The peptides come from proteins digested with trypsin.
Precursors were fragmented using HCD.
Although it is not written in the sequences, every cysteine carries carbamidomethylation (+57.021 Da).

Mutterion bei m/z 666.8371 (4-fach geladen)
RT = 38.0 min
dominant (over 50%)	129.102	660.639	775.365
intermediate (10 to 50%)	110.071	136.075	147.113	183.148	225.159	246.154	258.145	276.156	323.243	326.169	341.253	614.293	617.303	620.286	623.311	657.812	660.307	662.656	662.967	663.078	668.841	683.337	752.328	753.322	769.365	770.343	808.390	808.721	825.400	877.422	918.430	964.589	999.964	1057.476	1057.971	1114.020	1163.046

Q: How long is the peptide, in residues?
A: Residue count: 24.

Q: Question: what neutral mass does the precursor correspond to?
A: 2663.319 Da; that is (m/z − 1.00728) times 4.

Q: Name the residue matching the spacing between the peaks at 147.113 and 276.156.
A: The match is glutamate (E): gap 129.043, residue mass 129.043.

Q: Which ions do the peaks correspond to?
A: 147.11 (y1+), 276.16 (y2+), 620.29 (y5+), 877.42 (y8+), 825.40 (y15++), 918.43 (y17++), 999.96 (y18++), 1057.48 (y19++), 1114.02 (y20++), 775.37 (y21+++), 808.39 (y22+++), 341.25 (b3+), 129.10 (y1-H2O+), 258.15 (y2-H2O+), 225.16 (b2-NH3+), 323.24 (b3-H2O+), 614.29 (b11-H2O++), 326.17 (internal PLD), 136.08 (Imm-Y), 808.72 (y22+++ 13C), 1057.97 (y19++ 13C)

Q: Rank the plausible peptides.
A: KLVPLDYGEDDKNATKGTVNTEEK, 0.99

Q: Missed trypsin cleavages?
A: After K1, K12 and K16; 3 in total.

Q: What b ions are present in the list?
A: b3.

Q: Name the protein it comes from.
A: RNA-binding protein 25 (RBM25, P49756), residues 711 to 734.